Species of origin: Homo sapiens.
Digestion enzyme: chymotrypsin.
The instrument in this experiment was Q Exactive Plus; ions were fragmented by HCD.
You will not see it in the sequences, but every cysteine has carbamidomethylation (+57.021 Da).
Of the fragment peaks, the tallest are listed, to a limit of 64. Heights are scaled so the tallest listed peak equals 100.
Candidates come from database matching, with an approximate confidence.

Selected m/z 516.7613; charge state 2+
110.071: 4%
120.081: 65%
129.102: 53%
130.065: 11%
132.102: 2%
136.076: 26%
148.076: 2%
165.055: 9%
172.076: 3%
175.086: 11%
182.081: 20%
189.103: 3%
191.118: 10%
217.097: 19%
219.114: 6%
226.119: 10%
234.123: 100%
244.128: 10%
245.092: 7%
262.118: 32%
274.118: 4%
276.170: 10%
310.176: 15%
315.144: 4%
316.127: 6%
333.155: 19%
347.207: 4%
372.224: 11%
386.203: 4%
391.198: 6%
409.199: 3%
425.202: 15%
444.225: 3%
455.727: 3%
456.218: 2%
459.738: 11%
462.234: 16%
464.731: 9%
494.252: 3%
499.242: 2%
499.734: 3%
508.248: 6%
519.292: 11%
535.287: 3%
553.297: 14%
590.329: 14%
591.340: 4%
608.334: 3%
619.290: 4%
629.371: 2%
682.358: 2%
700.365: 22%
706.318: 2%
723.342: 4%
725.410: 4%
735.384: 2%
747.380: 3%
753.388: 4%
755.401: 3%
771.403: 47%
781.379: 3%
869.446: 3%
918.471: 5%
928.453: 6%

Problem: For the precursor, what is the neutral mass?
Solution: It is 1031.508 Da, since (m/z − 1.00728) × 2 gives that value.

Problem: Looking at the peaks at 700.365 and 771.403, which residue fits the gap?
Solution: gap=71.038; residue=alanine (A); residue mass=71.037

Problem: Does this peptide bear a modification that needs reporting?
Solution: No, nothing to report.

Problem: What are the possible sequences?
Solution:
1. NFAFKDKY, confident, 99%

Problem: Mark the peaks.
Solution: 182.081 y1+, 310.176 y2+, 425.202 y3+, 553.297 y4+, 700.365 y5+, 771.403 y6+, 386.203 y6++, 918.471 y7+, 459.738 y7++, 262.118 b2+, 333.155 b3+, 723.342 b6+, 535.287 y4-H2O+, 682.358 y5-H2O+, 753.388 y6-H2O+, 245.092 b2-NH3+, 315.144 b3-H2O+, 316.127 b3-NH3+, 706.318 b6-NH3+, 234.123 a2+, 508.248 precursor-NH3++, 191.118 internal-FA-CO, 219.114 internal-FA, 244.128 internal-KD, 276.170 internal-FK, 347.207 internal-AFK, 372.224 internal-KDK, 391.198 internal-FKD, 462.234 internal-AFKD, 519.292 internal-FKDK, 120.081 Imm-F, 136.076 Imm-Y